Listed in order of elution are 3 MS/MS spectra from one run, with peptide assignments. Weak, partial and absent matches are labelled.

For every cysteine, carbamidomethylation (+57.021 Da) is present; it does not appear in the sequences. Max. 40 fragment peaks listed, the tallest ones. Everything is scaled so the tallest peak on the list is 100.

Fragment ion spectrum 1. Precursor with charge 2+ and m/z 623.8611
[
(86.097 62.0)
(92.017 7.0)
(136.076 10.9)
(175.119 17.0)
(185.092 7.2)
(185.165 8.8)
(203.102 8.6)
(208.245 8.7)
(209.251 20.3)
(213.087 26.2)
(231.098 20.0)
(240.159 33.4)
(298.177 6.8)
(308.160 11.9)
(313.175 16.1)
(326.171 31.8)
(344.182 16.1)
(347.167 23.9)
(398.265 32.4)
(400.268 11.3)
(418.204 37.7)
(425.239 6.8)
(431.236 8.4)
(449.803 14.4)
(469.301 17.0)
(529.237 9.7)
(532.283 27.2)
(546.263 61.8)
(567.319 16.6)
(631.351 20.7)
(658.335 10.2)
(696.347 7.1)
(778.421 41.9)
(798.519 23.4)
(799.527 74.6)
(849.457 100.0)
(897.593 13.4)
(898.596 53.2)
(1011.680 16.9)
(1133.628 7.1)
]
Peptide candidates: {"IIFELTQLNR": 0.35}
Fragment ions:
mz,ion
86.097,imm(L/I)
631.351,y5
175.119,y1
567.319,y9²⁺
1133.628,y9

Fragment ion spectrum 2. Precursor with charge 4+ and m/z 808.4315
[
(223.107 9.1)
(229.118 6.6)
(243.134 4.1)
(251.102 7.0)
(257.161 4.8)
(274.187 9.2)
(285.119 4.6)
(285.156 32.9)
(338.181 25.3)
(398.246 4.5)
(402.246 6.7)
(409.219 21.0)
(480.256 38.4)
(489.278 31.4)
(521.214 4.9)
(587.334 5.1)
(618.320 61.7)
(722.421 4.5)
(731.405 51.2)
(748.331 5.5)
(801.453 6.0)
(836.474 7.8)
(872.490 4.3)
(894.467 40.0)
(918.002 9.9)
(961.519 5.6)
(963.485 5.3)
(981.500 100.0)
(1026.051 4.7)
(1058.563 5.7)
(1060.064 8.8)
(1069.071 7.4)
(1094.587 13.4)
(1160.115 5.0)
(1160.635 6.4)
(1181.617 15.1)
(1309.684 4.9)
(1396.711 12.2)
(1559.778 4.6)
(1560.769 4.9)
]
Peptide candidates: no reliable match

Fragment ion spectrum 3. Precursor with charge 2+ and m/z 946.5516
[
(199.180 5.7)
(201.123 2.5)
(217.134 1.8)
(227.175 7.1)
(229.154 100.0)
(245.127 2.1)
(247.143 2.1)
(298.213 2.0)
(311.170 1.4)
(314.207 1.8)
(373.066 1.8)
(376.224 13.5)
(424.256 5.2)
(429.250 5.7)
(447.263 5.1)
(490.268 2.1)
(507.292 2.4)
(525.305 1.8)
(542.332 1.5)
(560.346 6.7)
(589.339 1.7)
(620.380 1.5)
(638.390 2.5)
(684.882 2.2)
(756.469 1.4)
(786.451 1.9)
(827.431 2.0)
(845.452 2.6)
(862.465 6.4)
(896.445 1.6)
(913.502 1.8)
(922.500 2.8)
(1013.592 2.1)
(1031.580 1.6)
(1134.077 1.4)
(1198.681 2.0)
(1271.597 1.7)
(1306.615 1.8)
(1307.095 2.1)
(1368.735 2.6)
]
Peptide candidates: no reliable match

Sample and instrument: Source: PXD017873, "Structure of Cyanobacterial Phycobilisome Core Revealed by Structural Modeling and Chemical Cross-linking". Taxonomy: Synechocystis sp. PCC 6803 substr. GT-S. The study aims to model the structure of the cyanobacterial phycobilisome core and its coupling to the photosystems. Isolated phycobilisome core preparations were cross-linked with an isotope-coded cross-linker, and the cross-links were identified by mass spectrometry. The cross-link restraints were combined with homology modeling. Phycobilisome core was cross-linked with BS3-H12/D12 (10-, 50- or 100-fold excess), quenched with Tris, desalted and acetone precipitated. It was reduced with TCEP, alkylated with iodoacetamide and digested with Lys-C and trypsin, then analysed by LC-MS/MS on a Q Exactive HF. Conditions of this sample: treatment: BS3 chemical cross-linking. Digestion protease: trypsin. Tandem mass spectra were obtained on Q Exactive HF.